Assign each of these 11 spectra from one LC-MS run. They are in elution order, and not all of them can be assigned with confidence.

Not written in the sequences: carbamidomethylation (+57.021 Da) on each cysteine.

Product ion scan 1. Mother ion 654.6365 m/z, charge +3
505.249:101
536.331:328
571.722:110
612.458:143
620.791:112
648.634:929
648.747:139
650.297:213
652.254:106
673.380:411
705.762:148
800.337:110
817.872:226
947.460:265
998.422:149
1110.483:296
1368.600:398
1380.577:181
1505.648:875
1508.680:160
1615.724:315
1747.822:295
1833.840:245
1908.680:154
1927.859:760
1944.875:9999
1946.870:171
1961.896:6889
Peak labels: 673.380 (y5); 947.460 (y7); 1368.600 (y10); 1505.648 (y11); 1833.840 (y14); 1615.724 (y12-H2O); 998.422 (b8-NH3); 648.634 (precursor-H2O^3); 1961.896 (precursor)
Best match: QSIQHEEYNCHVYVR (probable, 90%)
Precursor mass error: +1.4 ppm
Intensity explained: 43%
Protein's organism: Phytophthora nicotianae
Observed mass: 1960.888 Da

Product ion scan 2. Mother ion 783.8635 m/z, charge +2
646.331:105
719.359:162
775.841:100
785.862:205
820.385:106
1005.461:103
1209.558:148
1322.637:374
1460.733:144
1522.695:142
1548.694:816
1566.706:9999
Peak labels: 820.385 (y7); 1005.461 (y9); 1209.558 (y11); 1322.637 (y12); 1566.706 (precursor)
Best match: EDLGFGQTGDRDEK (probable, 90%)
Precursor mass error: +10.6 ppm
Intensity explained: 87%
Observed mass: 1565.712 Da

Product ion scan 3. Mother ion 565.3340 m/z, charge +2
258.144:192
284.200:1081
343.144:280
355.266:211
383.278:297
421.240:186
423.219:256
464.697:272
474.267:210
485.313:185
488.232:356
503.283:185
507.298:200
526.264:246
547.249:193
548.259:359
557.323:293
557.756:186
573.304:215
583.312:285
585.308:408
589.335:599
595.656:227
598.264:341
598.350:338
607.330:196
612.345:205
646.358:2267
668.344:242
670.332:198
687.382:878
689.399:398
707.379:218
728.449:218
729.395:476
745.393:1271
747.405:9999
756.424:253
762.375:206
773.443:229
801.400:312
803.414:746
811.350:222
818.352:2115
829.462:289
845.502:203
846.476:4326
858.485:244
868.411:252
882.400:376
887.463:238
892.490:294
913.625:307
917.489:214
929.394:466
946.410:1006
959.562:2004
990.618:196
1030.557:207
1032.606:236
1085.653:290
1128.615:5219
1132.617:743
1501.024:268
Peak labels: 589.335 (y7); 646.358 (y8); 747.405 (y9); 846.476 (y10); 959.562 (y11); 284.200 (b3); 756.424 (b9); 258.144 (y6-NH3^2); 729.395 (y9-H2O)
Best match: VALVTGGGTGLGK (secure, 98%)
Precursor mass error: +2.8 ppm
Intensity explained: 46%
Observed mass: 1128.653 Da

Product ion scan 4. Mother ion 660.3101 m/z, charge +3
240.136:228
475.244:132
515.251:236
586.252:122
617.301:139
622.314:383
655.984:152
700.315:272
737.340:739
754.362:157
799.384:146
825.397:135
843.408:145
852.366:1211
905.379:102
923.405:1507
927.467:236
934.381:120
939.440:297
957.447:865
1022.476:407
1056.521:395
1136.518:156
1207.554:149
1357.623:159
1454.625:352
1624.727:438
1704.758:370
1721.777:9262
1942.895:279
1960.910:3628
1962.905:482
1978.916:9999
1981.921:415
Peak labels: 475.244 (y3); 622.314 (y4); 737.340 (y5); 852.366 (y6); 923.405 (y7); 1022.476 (y8); 1136.518 (y9); 1207.554 (y10); 1454.625 (y12); 1624.727 (y14); 1721.777 (y15); 617.301 (y16^3); 843.408 (b8); 957.447 (b9); 1056.521 (b10); 1357.623 (b13); 1704.758 (y15-NH3); 240.136 (b2-H2O); 754.362 (b7-H2O); 825.397 (b8-H2O); 939.440 (b9-H2O); 1978.916 (precursor)
Best match: EKPGLSCANVADDFYHR (secure, 99%)
Precursor mass error: +4.1 ppm
Intensity explained: 82%
Observed mass: 1977.908 Da

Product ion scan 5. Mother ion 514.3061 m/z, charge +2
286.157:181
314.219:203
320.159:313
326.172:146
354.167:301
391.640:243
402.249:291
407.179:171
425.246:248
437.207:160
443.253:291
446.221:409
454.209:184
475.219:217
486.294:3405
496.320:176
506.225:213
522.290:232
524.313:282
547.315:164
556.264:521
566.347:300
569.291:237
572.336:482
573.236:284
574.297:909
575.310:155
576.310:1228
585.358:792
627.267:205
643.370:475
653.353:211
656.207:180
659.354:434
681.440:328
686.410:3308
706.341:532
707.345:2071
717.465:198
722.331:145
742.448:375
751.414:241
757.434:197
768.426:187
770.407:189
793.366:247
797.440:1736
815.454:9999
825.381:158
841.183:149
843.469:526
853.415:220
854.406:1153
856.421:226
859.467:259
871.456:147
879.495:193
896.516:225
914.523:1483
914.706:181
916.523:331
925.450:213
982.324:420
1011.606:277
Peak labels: 486.294 (y4); 585.358 (y5); 686.410 (y6); 815.454 (y7); 914.523 (y8); 443.253 (b4); 797.440 (y7-H2O); 896.516 (y8-H2O); 425.246 (b4-H2O); 524.313 (b5-H2O); 326.172 (int. VPE)
Best match: LVETVPEIK (secure, 99%)
Precursor mass error: +1.5 ppm
Intensity explained: 55%
Protein's organism: Phytophthora nicotianae
Observed mass: 1026.598 Da

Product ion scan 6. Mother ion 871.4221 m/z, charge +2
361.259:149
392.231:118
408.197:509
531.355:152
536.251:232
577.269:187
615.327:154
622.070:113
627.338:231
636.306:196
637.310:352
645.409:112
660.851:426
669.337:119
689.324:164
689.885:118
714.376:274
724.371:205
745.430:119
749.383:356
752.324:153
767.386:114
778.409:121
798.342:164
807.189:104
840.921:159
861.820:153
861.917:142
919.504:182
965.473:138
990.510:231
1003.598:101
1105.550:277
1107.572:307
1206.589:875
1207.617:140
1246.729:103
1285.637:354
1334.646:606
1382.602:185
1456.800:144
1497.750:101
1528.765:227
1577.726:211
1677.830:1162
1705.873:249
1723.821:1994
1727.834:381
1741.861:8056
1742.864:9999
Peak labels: 531.355 (y5); 990.510 (y9); 1105.550 (y10); 1206.589 (y11); 1334.646 (y12); 724.371 (y13^2); 408.197 (b3); 536.251 (b4); 637.310 (b5); 752.324 (b6); 1577.726 (b14-H2O)
Best match: M(+15.99)FLQTDSEENVATLK (probable, 90%)
Precursor mass error: +3.2 ppm
Intensity explained: 12%
Observed mass: 1740.830 Da

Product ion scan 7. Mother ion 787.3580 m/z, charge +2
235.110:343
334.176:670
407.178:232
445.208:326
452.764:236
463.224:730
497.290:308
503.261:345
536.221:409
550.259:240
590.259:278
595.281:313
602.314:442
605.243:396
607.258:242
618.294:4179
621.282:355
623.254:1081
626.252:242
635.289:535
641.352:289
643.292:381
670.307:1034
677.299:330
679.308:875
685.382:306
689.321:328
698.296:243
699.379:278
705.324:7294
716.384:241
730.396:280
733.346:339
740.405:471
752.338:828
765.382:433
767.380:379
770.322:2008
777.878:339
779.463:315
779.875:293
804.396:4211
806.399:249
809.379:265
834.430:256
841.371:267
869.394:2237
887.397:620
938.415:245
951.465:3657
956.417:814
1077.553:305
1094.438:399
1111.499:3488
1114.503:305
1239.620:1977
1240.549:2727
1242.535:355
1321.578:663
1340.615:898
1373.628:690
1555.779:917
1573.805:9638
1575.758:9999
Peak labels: 618.294 (y5); 705.324 (y6); 804.396 (y7); 951.465 (y8); 1111.499 (y9); 1240.549 (y10); 670.307 (y11^2); 235.110 (b2); 334.176 (b3); 463.224 (b4); 623.254 (b5); 770.322 (b6); 869.394 (b7); 956.417 (b8); 1321.578 (y11-H2O); 445.208 (b4-H2O); 605.243 (b5-H2O); 938.415 (b8-H2O); 407.178 (int. CFV); 536.221 (int. VECF)
Best match: AYVECFVSPENMK (secure, 99%)
Precursor mass error: +3.9 ppm
Intensity explained: 49%
Observed mass: 1572.701 Da

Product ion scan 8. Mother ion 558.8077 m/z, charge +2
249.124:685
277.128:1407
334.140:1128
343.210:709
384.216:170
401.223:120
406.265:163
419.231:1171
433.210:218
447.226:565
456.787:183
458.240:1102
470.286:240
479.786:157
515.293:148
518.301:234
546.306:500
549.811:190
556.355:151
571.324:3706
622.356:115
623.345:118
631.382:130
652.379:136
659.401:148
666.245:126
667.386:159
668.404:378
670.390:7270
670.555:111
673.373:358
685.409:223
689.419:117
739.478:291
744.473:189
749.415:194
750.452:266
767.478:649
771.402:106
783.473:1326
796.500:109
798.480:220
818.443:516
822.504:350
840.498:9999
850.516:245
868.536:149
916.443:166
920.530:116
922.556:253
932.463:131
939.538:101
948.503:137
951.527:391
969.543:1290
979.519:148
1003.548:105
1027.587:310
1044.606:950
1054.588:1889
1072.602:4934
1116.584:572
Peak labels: 343.210 (y3); 458.240 (y4); 571.324 (y5); 670.390 (y6); 783.473 (y7); 840.498 (y8); 969.543 (y9); 334.140 (b3); 447.226 (b4); 652.379 (y6-H2O); 951.527 (y9-H2O); 249.124 (a2); 419.231 (a4); 549.811 (precursor-H2O^2)
Best match: FEGIVLDAPR (secure, 99%)
Precursor mass error: +3.0 ppm
Intensity explained: 61%
Protein's organism: Phytophthora nicotianae
Observed mass: 1115.601 Da

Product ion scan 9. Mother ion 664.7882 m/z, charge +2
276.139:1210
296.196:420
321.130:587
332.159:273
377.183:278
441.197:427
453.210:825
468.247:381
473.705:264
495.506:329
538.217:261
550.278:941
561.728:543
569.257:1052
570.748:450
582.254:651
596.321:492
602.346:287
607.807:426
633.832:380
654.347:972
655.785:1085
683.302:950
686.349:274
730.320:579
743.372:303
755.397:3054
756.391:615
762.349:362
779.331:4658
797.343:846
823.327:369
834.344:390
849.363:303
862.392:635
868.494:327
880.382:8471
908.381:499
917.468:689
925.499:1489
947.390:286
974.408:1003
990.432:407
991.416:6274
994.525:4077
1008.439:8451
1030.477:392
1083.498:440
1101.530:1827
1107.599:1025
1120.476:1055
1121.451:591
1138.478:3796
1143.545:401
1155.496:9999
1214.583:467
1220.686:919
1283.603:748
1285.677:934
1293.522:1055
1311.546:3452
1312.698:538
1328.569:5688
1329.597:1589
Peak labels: 1008.439 (y8); 1155.496 (y9); 321.130 (b2); 880.382 (b6); 991.416 (y8-NH3); 1138.478 (y9-NH3); 655.785 (precursor-H2O^2); 1328.569 (precursor)
Best match: (+42.01)-MFQFHFCGGR (favoured, 65%); else anything else (outside chance, 35%)
Observed mass: 1327.562 Da

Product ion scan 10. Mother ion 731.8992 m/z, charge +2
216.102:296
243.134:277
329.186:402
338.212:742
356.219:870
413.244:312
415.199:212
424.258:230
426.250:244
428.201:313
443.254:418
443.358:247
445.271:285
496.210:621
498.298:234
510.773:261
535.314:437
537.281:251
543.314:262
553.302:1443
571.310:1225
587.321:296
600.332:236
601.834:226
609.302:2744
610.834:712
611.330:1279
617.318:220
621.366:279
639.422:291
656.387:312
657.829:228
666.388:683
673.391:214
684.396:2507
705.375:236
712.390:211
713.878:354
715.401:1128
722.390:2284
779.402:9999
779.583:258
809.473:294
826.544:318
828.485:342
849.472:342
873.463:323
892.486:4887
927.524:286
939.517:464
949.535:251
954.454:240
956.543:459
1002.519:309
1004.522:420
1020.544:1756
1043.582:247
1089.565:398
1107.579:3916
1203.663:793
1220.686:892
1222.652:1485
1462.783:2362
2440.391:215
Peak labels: 496.210 (y4); 609.302 (y5); 779.402 (y7); 892.486 (y8); 1020.544 (y9); 510.773 (y9^2); 1107.579 (y10); 610.834 (y11^2); 243.134 (b2); 356.219 (b3); 443.254 (b4); 571.310 (b5); 684.396 (b6); 715.401 (y7-CH4SO); 828.485 (y8-CH4SO); 956.543 (y9-CH4SO); 1043.582 (y10-CH4SO); 1089.565 (y10-H2O); 601.834 (y11-H2O^2); 338.212 (b3-H2O); 553.302 (b5-H2O); 666.388 (b6-H2O); 543.314 (a5); 1462.783 (precursor); 329.186 (int. LSQ)
Best match: EILSQLGLLDM(+15.99)SK (secure, 99%)
Precursor mass error: +6.1 ppm
Intensity explained: 70%
Observed mass: 1461.784 Da

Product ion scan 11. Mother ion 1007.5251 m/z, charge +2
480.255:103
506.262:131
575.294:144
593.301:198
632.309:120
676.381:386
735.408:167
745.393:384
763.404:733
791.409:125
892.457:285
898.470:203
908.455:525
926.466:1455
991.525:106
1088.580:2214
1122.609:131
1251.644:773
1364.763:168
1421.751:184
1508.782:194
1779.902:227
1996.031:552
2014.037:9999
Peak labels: 480.255 (y4); 676.381 (y6); 791.409 (y7); 892.457 (y8); 991.525 (y9); 1088.580 (y10); 1251.644 (y11); 1421.751 (y13); 1508.782 (y14); 506.262 (b5); 593.301 (b6); 763.404 (b8); 926.466 (b9); 632.309 (b7-H2O); 745.393 (b8-H2O); 908.455 (b9-H2O); 735.408 (a8); 898.470 (a9); 2014.037 (precursor)
Best match: YAGTLSGLYPVTDPVAAYR (secure, 99%)
Precursor mass error: +7.4 ppm
Intensity explained: 94%
Observed mass: 2013.036 Da

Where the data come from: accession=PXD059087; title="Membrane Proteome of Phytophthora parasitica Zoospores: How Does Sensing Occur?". Sampled organism(s): Phytophthora nicotianae. Experimental condition: material: zoospore flagella membrane fraction; time: zoospore stage; medium: V8 liquid medium, then 2% water agar for 7 days, zoospores released in water; extract: membrane-enriched (Mem-PER), SDS-PAGE gel band in-gel tryptic digest. Peptides were produced with trypsin as the protease. The instrument in this experiment was timsTOF Pro.